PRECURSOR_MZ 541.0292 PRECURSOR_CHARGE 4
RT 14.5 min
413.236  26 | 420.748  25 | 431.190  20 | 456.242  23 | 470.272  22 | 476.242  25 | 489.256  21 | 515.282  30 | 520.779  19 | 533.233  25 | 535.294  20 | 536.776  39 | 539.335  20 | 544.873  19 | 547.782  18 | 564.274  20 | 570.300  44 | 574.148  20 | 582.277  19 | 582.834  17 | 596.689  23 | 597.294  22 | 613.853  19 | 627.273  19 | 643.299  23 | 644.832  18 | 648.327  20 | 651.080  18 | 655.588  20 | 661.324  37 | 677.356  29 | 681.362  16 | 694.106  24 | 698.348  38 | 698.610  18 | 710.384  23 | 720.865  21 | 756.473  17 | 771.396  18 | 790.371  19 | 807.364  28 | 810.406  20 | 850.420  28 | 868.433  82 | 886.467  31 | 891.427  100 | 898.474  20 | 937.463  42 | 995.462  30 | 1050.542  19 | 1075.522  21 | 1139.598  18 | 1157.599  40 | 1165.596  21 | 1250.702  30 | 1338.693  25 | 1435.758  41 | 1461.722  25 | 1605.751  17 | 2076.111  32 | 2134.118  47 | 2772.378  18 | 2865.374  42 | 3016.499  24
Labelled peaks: 533.23 = y4, 661.32 = y5, 790.37 = y6, 891.43 = y7, 1075.52 = y9, 1605.75 = y15, 886.47 = b9, 1157.60 = b12, 643.30 = y5-H2O, 539.34 = b5-NH3, 710.38 = b7-H2O, 868.43 = b9-H2O, 535.29 = b11-NH3^2, 1139.60 = b12-H2O, 570.30 = b12-H2O^2, 677.36 = b14-H2O^2, 536.78 = p-NH3^4
Ranked matches:
#1 EAKVKGDGTISAITEKETHF (confidence 90%)
Chemical formula: C94H153N25O33
Error: -8.6 ppm
Matched intensity: 34%
Bonds covered: 8 of 19
Organism: Rattus norvegicus
Measured neutral mass: 2160.088 Da
Residues the ladder does not order: E1-K5, G6-T9, I10-S11, E17-F20

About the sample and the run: The origin of the sample is Rattus norvegicus. Fast-scan cyclic voltammetry at carbon microelectrodes was used to co-detect dopamine and met-enkephalin release in rat striatal slices under electrical stimulation of varying parameters. Peptides released from slices were captured on C18 microbeads and analysed by mass spectrometry to validate the enkephalin signals. Experimental condition: material: striatal slice releasate; extract: C18 microbead capture. These peptides were analyzed without prior protease digestion. Tandem mass spectra were obtained on timsTOF Pro 2.